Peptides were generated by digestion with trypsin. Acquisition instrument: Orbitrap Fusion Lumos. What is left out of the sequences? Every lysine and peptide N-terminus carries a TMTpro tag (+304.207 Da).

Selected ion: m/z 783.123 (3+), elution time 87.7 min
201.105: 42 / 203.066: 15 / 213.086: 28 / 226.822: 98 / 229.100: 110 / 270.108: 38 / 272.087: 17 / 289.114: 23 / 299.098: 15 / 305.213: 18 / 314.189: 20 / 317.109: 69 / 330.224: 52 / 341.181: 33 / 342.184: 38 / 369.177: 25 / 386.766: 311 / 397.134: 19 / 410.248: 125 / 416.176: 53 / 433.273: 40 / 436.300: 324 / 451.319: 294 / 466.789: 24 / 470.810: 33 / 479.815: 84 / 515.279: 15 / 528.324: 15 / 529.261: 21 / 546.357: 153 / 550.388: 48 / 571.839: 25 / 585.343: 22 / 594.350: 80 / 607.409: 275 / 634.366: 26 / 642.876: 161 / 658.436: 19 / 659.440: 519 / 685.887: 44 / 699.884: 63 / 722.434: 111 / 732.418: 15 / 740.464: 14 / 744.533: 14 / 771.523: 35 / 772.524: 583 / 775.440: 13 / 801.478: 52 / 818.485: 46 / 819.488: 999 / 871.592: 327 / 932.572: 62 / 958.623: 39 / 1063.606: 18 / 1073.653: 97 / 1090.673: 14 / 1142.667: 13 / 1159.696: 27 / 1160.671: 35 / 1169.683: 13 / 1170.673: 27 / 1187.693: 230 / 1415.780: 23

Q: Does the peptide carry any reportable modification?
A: No reportable modification.

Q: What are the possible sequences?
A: GALLLVSDNPMIPDGVK
ID confidence: 0.99

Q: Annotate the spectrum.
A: 201.105 is internal PM-CO | 203.066 is internal SD | 213.086 is internal PD | 229.100 is internal PM | 270.108 is internal PDG | 299.098 is internal SDN-H2O | 305.213 is cleaved tag | 317.109 is internal SDN | 342.184 is internal PMI | 369.177 is internal PDGV | 410.248 is y5 2+ | 416.176 is internal VSDN | 433.273 is b2 | 451.319 is y1 | 466.789 is y6 2+ | 546.357 is b3 | 550.388 is y2 | 607.409 is y3 | 659.440 is b4 | 722.434 is y4 | 744.533 is a5 | 772.524 is b5 | 801.478 is y5-H2O | 819.488 is y5 | 871.592 is b6 | 932.572 is y6 | 958.623 is b7 | 1063.606 is y7 | 1073.653 is b8 | 1159.696 is a9 | 1160.671 is y8 | 1169.683 is b9-H2O | 1170.673 is b9-NH3 | 1187.693 is b9 | 1415.780 is b11

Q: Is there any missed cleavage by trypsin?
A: None.

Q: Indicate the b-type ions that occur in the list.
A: b2, b3, b4, b5, b6, b7, b8, b9 and b11.